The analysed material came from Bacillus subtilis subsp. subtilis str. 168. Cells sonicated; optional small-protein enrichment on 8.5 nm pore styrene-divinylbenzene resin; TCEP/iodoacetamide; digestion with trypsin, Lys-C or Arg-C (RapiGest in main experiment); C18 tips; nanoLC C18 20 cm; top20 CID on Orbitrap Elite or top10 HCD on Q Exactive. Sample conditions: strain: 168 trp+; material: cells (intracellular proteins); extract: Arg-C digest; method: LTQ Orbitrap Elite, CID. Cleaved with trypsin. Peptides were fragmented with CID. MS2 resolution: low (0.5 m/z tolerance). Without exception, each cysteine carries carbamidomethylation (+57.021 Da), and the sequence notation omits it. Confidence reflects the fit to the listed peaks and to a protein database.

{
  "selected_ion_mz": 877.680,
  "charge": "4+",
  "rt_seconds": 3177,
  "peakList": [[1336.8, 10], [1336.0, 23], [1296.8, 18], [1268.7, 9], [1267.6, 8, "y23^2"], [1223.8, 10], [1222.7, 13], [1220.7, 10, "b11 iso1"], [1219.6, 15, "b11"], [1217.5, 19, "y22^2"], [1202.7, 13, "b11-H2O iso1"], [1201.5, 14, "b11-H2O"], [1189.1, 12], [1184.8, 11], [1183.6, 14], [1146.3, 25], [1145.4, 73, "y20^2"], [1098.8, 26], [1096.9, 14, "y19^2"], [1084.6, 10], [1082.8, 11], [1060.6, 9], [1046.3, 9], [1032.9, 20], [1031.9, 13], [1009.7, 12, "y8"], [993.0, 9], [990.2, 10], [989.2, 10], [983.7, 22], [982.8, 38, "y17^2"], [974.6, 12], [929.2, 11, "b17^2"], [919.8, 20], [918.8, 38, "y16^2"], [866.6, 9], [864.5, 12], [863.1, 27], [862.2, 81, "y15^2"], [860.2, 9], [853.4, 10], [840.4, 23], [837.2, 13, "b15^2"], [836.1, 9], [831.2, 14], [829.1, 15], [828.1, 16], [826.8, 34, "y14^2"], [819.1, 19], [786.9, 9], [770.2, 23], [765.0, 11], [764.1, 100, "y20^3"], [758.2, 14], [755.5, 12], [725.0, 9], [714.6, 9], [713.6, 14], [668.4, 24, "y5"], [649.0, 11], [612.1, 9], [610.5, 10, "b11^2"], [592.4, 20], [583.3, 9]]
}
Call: EFKTHESDTGSPEVQIAILTDSINNLNEHLR
P(correct): 90%
Matched intensity: 45% | Backbone bonds with an ion: 10 of 30 | Source protein: Small ribosomal subunit protein uS15 (rpsO, P21473) | Protein's organism: Bacillus subtilis | Neutral mass: 3506.691 Da | Order not fixed by the main ion series: E1-D8, G10-S11, E13-V14, I18-I23, N24-L26, N27-R31